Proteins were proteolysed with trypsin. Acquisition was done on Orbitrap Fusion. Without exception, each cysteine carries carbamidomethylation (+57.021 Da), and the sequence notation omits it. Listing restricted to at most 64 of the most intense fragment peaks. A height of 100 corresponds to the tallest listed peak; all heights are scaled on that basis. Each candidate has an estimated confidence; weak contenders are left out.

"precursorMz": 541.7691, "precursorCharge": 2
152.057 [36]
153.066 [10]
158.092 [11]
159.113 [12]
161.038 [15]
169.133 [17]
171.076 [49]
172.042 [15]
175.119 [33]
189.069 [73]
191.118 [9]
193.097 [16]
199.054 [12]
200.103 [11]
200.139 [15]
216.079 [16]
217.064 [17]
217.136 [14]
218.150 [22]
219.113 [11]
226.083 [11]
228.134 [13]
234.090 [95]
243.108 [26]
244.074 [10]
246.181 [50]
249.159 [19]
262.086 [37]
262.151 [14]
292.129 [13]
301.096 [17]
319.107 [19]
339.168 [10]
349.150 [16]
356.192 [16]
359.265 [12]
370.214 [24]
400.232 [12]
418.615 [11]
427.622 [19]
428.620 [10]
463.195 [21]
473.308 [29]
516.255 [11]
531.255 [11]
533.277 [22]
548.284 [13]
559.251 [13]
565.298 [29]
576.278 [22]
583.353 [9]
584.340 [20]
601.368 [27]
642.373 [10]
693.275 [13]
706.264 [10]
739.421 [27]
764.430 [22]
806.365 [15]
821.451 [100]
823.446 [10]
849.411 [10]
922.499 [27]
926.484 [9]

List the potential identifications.
CTGYQNIVK, 99%

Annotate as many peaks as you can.
234.090 is a2 | 244.074 is b2-H2O | 246.181 is y2 | 262.086 is b2 | 301.096 is b3-H2O | 319.107 is b3 | 349.150 is GYQ internal | 356.192 is QNI internal | 359.265 is y3 | 463.195 is GYQN internal | 473.308 is y4 | 584.340 is y5-NH3 | 601.368 is y5 | 706.264 is b6-H2O | 764.430 is y6 | 821.451 is y7 | 922.499 is y8